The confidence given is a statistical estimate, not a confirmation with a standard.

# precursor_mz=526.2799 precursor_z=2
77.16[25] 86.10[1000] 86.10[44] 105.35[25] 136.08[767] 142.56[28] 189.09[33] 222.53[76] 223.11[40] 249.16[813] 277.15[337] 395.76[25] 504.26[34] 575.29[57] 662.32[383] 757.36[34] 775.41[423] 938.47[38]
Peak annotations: 86.10 -> L/I immonium, 249.16 -> a2, 136.08 -> Y immonium, 775.41 -> y8, 662.32 -> y7, 277.15 -> b2, 575.29 -> y6, 938.47 -> y9
Putative peptide: IYLSANSGAR (prob. 0.99)
Backbone bonds with an ion: 4 of 9
From protein: Biotin carboxylase (SMACR_09567, A0A8S8ZG96)
Species: Sordaria macrospora
Observed mass: 1050.545 Da

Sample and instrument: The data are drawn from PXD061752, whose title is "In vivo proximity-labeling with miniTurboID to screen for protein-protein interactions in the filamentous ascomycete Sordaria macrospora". Source species: Sordaria macrospora. Recorded for this sample: material: mycelium, biotin affinity-enriched proteins; medium: Biomalt maize medium. The digestion used trypsin. Spectra from Q Exactive HF. Note that fragments of known charge are reported as if singly charged.